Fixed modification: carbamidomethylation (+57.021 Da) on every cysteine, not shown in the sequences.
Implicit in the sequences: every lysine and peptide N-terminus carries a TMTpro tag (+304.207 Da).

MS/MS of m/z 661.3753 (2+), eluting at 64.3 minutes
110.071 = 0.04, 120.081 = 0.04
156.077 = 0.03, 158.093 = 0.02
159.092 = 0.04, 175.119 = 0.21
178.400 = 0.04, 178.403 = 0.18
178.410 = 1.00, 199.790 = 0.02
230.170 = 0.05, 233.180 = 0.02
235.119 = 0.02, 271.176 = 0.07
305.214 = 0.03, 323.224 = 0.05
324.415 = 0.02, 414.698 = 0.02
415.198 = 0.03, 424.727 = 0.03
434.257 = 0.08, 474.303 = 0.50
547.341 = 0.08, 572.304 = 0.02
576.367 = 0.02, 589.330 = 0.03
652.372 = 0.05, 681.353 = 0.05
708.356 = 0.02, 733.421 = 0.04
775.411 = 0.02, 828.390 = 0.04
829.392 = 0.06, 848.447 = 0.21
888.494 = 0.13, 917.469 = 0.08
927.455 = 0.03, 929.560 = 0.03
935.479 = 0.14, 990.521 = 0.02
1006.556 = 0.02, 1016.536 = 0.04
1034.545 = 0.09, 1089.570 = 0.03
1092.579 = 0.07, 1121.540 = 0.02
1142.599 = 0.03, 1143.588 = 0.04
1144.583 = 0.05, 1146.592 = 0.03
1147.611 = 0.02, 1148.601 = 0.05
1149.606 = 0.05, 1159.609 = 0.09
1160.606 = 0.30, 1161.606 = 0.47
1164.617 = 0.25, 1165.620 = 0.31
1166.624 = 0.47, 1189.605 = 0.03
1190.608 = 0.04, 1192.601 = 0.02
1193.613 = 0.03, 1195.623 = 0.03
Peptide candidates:
* ELWDSVLR: very high
Chemical formula: C54[13C]7H97N13[15N]2O17; Monoisotopic mass: 1320.7362 Da; Error: -0.1 ppm; Share of listed intensity explained: 32%; Backbone bonds with an ion: 7 of 7; Protein match: Fanconi anemia group G protein (FANCG, O15287); Position in protein: 120-127; Protein's organism: Homo sapiens; Measured neutral mass: 1320.736 Da
Fragment ions:
y4	474.303
b4	848.447
y1	175.119
b5	935.479
y7	888.494
b6	1034.545
b2	547.341
b1	434.257
b5-H2O	917.469
y2-NH3	271.176
prec-H2O 2+	652.372
imm. W	159.092
b6-H2O	1016.536
b3	733.421
int LWD	415.198
tag ion	305.214
y5	589.330
a6	1006.556
y6	775.411
y1-NH3	158.093
y5-NH3	572.304

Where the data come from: Sample species: Homo sapiens. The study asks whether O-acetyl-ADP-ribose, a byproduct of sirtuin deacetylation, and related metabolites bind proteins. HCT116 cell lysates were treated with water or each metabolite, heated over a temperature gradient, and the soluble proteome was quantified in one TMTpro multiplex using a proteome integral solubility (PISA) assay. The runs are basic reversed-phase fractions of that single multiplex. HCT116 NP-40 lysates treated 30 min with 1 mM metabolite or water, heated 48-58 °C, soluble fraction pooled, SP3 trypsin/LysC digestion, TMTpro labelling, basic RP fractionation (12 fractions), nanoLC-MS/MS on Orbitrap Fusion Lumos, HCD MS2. Conditions of this sample: strain: HCT116; material: cell lysate; extract: soluble fraction after 48-58 °C heat gradient; multiplexed treatments: water control, O-acetyl-ADP-ribose, ADP-ribose, nicotinamide, NAD, AMP (1 mM each). Digestion enzyme: trypsin. The spectra come from Orbitrap Fusion Lumos, and fragmentation was by HCD.